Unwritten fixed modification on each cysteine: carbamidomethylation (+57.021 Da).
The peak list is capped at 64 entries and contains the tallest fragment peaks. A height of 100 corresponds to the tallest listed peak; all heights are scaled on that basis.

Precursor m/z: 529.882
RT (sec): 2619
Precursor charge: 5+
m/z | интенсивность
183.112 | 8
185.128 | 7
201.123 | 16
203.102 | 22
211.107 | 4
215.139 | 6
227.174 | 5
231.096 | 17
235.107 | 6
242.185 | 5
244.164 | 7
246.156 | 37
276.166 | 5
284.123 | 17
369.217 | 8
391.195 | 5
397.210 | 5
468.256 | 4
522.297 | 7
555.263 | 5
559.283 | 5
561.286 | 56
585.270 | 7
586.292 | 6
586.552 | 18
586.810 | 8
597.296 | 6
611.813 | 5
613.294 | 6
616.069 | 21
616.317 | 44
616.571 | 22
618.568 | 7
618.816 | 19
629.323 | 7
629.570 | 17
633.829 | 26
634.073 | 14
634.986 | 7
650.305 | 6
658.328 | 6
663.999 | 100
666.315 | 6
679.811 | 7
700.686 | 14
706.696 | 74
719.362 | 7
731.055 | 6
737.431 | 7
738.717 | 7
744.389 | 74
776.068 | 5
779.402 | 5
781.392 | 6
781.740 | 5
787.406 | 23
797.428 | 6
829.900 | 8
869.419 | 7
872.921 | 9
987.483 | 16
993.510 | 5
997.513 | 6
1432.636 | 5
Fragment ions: [(246.16, "y2 +AR"), (666.32, "y5 +YQE"), (779.40, "y6 +L"), (468.26, "y7^2 +R"), (561.29, "y9^2 +GE"), (559.28, "y13^3"), (597.30, "y14^3 +N"), (634.99, "y15^3 +L"), (664.00, "y16^3 +S"), (706.70, "y17^3 +K"), (744.39, "y18^3 +L"), (787.41, "y19^3 +E"), (185.13, "b2 +LA"), (829.90, "y13-NH3^2"), (397.21, "b4-H2O"), (183.11, "int(SL-H2O)"), (201.12, "int(SL)"), (203.10, "int(TE-CO)"), (231.10, "int(TE)"), (242.19, "int(LK)"), (555.26, "int(PRWD)")]
Best match: LATELKSLNPRWDGERLYQEAR (confidence 99%)
PTMs: none
Formula: C116H185N35O36
Monoisotopic mass: 2644.3721 Da
Cleavages seen: 13 of 21
Source protein: Myeloperoxidase (MPO, P05164)
Residues: 426-447

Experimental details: The origin of the sample is Homo sapiens. Urine samples processed on a 96-well MStern blot plate were analysed by proteomics to discover urinary biomarkers of ovarian cyst. The sample: material: urine; method: MStern blot, Q Exactive, 75 min gradient, DDA. Peptides were generated by digestion with trypsin. Fragmentation | HCD.